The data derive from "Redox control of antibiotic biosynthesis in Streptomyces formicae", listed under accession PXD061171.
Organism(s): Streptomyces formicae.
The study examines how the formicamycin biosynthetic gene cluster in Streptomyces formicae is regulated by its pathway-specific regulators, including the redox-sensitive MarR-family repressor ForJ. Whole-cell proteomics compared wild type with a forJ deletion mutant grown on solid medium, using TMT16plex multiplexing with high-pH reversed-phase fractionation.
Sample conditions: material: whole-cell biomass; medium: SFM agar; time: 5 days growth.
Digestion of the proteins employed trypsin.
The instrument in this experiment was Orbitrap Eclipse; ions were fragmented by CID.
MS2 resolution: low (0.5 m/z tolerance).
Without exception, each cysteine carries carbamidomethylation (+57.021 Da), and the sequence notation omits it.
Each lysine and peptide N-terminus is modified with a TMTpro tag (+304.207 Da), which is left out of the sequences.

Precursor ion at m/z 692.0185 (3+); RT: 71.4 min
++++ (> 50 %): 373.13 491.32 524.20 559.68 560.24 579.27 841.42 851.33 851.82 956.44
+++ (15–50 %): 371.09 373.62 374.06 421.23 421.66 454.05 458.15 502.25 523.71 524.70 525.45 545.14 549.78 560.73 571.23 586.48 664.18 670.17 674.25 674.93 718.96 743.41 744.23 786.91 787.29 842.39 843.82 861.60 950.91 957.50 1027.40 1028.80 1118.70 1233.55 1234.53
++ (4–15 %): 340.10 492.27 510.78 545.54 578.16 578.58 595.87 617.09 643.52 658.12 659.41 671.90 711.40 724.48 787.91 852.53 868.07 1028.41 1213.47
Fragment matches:
373.13  y3 +PTR
502.25  y4 +E
841.42  y7 +PEL
421.23  y7++
956.44  y8 +D
1027.40  y9 +A
1213.47  y10 +W
491.32  b2 +SV
1118.70  b8
559.68  b8++
1233.55  b9 +D
787.29  b12++ +PEL
851.82  b13++ +E
950.91  b15++ +PT
492.27  b2 isotope
842.39  y7 isotope
957.50  y8 isotope
1028.41  y9 isotope
Top candidate: SVPGTDWADPELEPTR, high
Monoisotopic mass: 2073.0339 Da; Mass error: -0.1 ppm; Backbone bonds with an ion: 8 of 15; From protein: Peptidase M6-like domain-containing protein (KY5_8028c, A0A291QND1)